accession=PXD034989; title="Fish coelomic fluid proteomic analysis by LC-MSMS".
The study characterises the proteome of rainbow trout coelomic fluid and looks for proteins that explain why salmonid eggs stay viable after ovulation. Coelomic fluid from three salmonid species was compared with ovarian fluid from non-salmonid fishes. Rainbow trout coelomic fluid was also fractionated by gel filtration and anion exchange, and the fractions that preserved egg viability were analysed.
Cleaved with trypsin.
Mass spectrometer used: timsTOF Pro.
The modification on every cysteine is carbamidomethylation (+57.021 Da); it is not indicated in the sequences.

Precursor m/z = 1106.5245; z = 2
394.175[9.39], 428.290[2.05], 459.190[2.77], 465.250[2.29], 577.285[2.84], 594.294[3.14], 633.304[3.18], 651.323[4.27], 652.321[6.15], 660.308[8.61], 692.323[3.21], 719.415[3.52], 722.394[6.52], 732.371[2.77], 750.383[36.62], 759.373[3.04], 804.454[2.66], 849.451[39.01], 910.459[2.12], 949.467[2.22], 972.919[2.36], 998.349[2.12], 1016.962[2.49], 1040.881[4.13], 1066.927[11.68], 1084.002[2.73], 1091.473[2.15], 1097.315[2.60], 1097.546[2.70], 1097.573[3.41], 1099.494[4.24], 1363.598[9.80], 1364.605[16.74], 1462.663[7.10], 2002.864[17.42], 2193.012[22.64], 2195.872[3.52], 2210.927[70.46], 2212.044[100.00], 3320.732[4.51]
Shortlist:
  MYVVTGVVPSSM[Oxidation]WVDQNQR, probability 0.90
Modified residues: oxidation on M12; Calculated monoisotopic mass: 2211.0453 Da; Precursor mass error: -4.9 ppm; Share of listed intensity explained: 52%; Cleavages seen: 7 of 18; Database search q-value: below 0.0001; Neutral mass: 2211.034 Da
Assigned peaks:
394.175[9.39] b3, 428.290[2.05] n/a, 459.190[2.77] n/a, 465.250[2.29] n/a, 577.285[2.84] n/a, 594.294[3.14] b5, 633.304[3.18] b6-H2O, 651.323[4.27] b6, 652.321[6.15] n/a, 660.308[8.61] y5, 692.323[3.21] n/a, 719.415[3.52] n/a, 722.394[6.52] n/a, 732.371[2.77] b7-H2O, 750.383[36.62] b7, 759.373[3.04] y6, 804.454[2.66] n/a, 849.451[39.01] b8, 910.459[2.12] n/a, 949.467[2.22] n/a, 972.919[2.36] n/a, 998.349[2.12] n/a, 1016.962[2.49] n/a, 1040.881[4.13] n/a, 1066.927[11.68] n/a, 1084.002[2.73] n/a, 1091.473[2.15] n/a, 1097.315[2.60] n/a, 1097.546[2.70] n/a, 1097.573[3.41] n/a, 1099.494[4.24] n/a, 1363.598[9.80] y11, 1364.605[16.74] n/a, 1462.663[7.10] y12, 2002.864[17.42] n/a, 2193.012[22.64] n/a, 2195.872[3.52] n/a, 2210.927[70.46] n/a, 2212.044[100.00] prec, 3320.732[4.51] n/a